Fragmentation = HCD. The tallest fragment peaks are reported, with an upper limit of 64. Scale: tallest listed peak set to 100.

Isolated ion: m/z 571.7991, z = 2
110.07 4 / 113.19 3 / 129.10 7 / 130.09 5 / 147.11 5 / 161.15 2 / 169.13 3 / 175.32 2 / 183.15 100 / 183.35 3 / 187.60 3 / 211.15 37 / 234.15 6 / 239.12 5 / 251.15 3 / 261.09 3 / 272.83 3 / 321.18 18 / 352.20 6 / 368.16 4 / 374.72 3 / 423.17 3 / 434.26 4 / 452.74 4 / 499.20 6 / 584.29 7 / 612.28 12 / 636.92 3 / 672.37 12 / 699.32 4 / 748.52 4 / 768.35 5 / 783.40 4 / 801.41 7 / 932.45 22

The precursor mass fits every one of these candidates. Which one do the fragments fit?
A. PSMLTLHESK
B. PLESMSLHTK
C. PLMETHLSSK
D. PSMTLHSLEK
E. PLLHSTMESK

The peptide is PLMETHLSSK (C).

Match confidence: 99%
Peak labels: 110.07 imm. H | 129.10 y1-H2O | 130.09 y1-NH3 | 147.11 y1 | 183.15 a2 | 211.15 b2 | 234.15 y2 | 239.12 int TH | 251.15 int HL | 261.09 int ME | 321.18 y3 | 352.20 int THL | 368.16 int ETH | 434.26 y4 | 499.20 int METH | 672.37 y6 | 783.40 y7-H2O | 801.41 y7 | 932.45 y8